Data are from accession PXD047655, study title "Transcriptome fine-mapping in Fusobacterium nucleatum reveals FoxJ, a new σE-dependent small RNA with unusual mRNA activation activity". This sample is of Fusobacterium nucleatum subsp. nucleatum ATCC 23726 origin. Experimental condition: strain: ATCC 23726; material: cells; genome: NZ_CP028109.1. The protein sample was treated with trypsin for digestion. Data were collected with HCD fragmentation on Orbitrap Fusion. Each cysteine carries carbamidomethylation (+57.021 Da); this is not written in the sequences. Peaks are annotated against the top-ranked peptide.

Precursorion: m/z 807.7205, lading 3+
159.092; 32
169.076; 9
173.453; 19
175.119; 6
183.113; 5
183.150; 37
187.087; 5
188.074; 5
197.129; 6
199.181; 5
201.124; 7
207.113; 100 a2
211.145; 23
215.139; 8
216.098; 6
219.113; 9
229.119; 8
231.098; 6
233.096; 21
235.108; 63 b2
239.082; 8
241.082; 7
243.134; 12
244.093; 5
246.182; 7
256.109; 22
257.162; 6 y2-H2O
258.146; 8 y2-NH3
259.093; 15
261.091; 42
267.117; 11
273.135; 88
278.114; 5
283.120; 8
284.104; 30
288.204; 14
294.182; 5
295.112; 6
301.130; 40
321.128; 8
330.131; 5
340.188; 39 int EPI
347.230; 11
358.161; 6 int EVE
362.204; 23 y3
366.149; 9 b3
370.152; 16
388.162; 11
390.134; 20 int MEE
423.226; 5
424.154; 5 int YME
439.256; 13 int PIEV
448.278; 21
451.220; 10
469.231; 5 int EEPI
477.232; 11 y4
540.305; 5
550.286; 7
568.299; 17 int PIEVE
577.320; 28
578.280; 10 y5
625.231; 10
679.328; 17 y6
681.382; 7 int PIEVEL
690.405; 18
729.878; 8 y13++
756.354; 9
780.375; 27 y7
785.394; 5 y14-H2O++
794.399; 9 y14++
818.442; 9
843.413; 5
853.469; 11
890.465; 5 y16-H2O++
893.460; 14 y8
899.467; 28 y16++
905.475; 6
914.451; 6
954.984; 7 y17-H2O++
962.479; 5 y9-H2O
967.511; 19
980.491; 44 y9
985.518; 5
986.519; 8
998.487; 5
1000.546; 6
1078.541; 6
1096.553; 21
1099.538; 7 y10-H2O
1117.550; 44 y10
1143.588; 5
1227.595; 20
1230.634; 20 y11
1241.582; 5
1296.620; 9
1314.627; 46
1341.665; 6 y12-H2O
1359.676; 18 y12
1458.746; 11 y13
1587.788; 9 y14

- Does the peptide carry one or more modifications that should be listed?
  No modifications to list.

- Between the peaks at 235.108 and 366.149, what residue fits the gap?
  The match is methionine (M): gap 131.041, residue mass 131.040.

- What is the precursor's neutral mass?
  Subtract 1.00728 from the m/z and multiply the result by 3: 2420.140 Da.

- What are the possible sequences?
  AYMEEPIEVELHSITTTDSQK (confident, 99%)
Apparently also in the isolation window: NWSMENYIETTVK/2 at m/z 807.88, with y2 246.182, b2 301.130, y3 347.230, b3 388.162, y4 448.278, y5 577.320, y6 690.405, y7 853.469, y8 967.511, y9 1096.553, y10 1227.595, y11 1314.627